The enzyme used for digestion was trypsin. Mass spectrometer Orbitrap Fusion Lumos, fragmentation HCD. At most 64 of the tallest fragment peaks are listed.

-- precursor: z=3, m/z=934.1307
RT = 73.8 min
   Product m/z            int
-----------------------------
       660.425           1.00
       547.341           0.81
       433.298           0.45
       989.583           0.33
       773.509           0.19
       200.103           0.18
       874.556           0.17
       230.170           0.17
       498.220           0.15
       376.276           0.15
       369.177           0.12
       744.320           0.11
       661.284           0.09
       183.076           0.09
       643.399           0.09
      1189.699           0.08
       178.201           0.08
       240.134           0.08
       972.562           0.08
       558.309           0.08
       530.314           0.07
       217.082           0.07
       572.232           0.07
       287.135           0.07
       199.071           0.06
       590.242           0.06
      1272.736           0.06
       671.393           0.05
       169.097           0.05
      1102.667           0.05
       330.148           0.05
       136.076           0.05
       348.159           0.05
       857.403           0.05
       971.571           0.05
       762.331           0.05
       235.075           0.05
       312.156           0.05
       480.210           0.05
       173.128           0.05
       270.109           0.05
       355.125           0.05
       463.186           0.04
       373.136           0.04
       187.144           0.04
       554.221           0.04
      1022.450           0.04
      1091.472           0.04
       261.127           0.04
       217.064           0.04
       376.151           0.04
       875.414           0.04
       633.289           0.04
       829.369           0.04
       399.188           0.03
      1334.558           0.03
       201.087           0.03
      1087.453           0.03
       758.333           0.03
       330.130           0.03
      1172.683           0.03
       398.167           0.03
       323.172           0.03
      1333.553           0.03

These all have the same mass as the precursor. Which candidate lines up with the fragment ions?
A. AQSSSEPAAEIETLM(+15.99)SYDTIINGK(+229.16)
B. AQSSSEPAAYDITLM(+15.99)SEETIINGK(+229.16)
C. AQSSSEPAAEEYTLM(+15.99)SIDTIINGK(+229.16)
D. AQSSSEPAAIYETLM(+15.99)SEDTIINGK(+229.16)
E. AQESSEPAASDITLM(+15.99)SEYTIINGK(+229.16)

Chosen: C (AQSSSEPAAEEYTLM(+15.99)SIDTIINGK(+229.16)).

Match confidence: 0.99
Marked peaks:
376.276 y1
433.298 y2
547.341 y3
660.425 y4
773.509 y5
874.556 y6
989.583 y7
1102.667 y8
1189.699 y9
200.103 b2
287.135 b3
590.242 b6
758.333 b8
829.369 b9
1087.453 b11
530.314 y3-NH3
643.399 y4-NH3
971.571 y7-H2O
972.562 y7-NH3
1172.683 y9-NH3
1272.736 y10-CH4SO
183.076 b2-NH3
270.109 b3-NH3
572.232 b6-H2O
1333.553 b13-H2O
169.097 internal PA
199.071 internal SE-H2O
201.087 internal AE
217.064 internal M(+15.99)S-H2O
217.082 internal SE
235.075 internal M(+15.99)S
240.134 internal PAA
261.127 internal LM(+15.99)
330.130 internal AEE
330.148 internal LM(+15.99)S-H2O
348.159 internal LM(+15.99)S
369.177 internal EPAA
463.186 internal M(+15.99)SID
498.220 internal PAAEE
661.284 internal PAAEEY
136.076 immonium Y
230.170 intact tag
1334.558 b13-H2O 13C